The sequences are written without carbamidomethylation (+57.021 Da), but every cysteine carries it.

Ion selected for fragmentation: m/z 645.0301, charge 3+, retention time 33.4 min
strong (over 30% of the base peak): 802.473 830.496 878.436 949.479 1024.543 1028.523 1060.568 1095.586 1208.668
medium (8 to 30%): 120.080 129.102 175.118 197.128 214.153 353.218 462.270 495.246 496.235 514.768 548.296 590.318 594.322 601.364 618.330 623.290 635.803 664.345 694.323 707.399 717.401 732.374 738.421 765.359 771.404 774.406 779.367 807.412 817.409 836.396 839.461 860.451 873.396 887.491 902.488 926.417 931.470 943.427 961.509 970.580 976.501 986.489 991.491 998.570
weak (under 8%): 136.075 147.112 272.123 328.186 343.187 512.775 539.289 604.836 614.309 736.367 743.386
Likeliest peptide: QLGVDVLIAGQTHQAAALK (probable)
Mods: none
Calculated monoisotopic mass: 1932.0793 Da
Mass error: -5.6 ppm
Explained intensity: 30%
Bonds covered: 7 of 18
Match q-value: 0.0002
From protein: Vacuolar protein sorting-associated protein 29 (PPAR00522_LOCUS4067, A0A7S0Y9F8)
Measured neutral mass: 1932.068 Da
Residues whose order the peaks leave open: Q1-L7, G10-Q11, Q14-L18
Fragment annotation: 129.10 is y1-H2O, 147.11 is y1, 214.15 is a2, 272.12 is internal GVD, 328.19 is internal DVL, 496.24 is b5-NH3, 512.78 is y10^2+, 539.29 is y11-H2O^2+, 548.30 is y11^2+, 594.32 is b6-H2O, 601.36 is y6, 604.84 is y12^2+, 707.40 is b7-H2O, 738.42 is y7, 839.46 is y8, 1024.54 is y10, 1095.59 is y11, 1208.67 is y12

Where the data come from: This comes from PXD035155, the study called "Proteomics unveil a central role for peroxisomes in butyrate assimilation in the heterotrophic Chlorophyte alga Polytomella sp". The sample material stems from Polytomella sp. SAG 198.80. Conditions of this sample: strain: SAG 198.80; material: cells; medium: HAP medium with acetate (1 gC/L); time: exponential growth phase. Proteins were digested with trypsin. The mass spectrometer used for acquisition was Q Exactive HF.